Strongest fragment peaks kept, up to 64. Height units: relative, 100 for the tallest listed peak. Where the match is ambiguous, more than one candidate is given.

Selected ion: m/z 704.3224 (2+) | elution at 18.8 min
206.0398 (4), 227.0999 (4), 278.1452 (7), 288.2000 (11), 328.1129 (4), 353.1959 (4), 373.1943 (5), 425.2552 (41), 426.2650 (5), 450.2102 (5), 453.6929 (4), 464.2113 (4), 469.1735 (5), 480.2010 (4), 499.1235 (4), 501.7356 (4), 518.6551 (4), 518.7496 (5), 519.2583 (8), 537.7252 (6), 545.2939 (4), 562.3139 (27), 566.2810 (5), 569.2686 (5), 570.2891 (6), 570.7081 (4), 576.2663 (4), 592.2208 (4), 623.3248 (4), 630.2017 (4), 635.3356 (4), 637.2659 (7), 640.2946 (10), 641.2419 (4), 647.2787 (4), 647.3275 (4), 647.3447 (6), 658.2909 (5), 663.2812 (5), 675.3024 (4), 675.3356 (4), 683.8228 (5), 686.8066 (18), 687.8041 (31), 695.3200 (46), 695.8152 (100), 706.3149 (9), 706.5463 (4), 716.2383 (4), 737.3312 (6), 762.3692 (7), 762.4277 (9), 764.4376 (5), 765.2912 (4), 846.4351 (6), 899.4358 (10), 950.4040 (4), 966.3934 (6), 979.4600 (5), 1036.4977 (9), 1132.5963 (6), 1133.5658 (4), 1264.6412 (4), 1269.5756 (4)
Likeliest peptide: QQDNC[Carbamidomethyl]SLHHLR
Reliability: high
Modifications: carbamidomethylation on C5 | Elemental formula: C56H90N22O19S | Calculated monoisotopic mass: 1406.6473 Da | Share of listed intensity explained: 46% | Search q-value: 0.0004 | Order taken from the database: N4-C5, S6-L7, L10-R11
Peak assignments:
206.0398 4 ?
227.0999 4 ?
278.1452 7 ?
288.2000 11 y2
328.1129 4 ?
353.1959 4 ?
373.1943 5 ?
425.2552 41 y3
426.2650 5 ?
450.2102 5 ?
453.6929 4 ?
464.2113 4 ?
469.1735 5 ?
480.2010 4 ?
499.1235 4 ?
501.7356 4 ?
518.6551 4 ?
518.7496 5 y8(2+)
519.2583 8 ?
537.7252 6 ?
545.2939 4 ?
562.3139 27 y4
566.2810 5 ?
569.2686 5 ?
570.2891 6 ?
570.7081 4 ?
576.2663 4 y9(2+)
592.2208 4 ?
623.3248 4 ?
630.2017 4 ?
635.3356 4 ?
637.2659 7 ?
640.2946 10 y10(2+)
641.2419 4 ?
647.2787 4 ?
647.3275 4 ?
647.3447 6 ?
658.2909 5 ?
663.2812 5 ?
675.3024 4 ?
675.3356 4 ?
683.8228 5 ?
686.8066 18 ?
687.8041 31 ?
695.3200 46 precursor-18(2+)
695.8152 100 precursor-17(2+)
706.3149 9 ?
706.5463 4 ?
716.2383 4 ?
737.3312 6 ?
762.3692 7 ?
762.4277 9 y6
764.4376 5 ?
765.2912 4 ?
846.4351 6 ?
899.4358 10 ?
950.4040 4 ?
966.3934 6 ?
979.4600 5 ?
1036.4977 9 y8
1132.5963 6 ?
1133.5658 4 ?
1264.6412 4 ?
1269.5756 4 ?

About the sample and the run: The sample: organism: Macaca fascicularis; material: sperm. Digest: trypsin. Instrument used: timsTOF Pro.